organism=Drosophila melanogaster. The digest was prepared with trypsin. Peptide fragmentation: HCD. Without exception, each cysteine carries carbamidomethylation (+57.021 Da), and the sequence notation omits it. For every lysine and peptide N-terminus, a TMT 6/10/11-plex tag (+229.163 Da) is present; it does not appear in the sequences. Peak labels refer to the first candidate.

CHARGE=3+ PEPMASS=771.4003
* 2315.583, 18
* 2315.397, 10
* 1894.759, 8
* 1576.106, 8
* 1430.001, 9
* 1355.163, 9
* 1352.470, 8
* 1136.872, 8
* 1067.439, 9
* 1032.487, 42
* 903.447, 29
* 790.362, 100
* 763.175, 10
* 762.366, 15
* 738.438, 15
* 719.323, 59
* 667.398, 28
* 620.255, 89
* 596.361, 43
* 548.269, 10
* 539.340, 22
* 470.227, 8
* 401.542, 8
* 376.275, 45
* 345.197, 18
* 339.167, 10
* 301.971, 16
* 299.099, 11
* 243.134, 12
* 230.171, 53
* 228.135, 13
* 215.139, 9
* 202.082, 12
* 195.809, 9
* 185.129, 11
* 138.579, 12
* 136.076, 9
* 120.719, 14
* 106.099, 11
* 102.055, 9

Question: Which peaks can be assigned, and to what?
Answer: y1 at 376.275; y2 at 539.340; y3 at 596.361; y4 at 667.398; y5 at 738.438; b1 at 345.197; b3 at 620.255; b4 at 719.323; b5 at 790.362; b6 at 903.447; b7 at 1032.487; a5 at 762.366; int. AL at 185.129; int. NS at 202.082; int. LE-CO at 215.139; int. LN at 228.135; int. LE at 243.134; Imm-E at 102.055; Imm-Y at 136.076; whole tag at 230.171

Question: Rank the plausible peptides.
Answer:
1) DCDVALELNSDLAAGYK	secure, 99%

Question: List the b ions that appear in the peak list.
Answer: b1, b3, b4, b5, b6 and b7.

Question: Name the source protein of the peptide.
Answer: Hsc70-interacting protein 2 (HIP-R, Q86DS1), residues 182 to 198.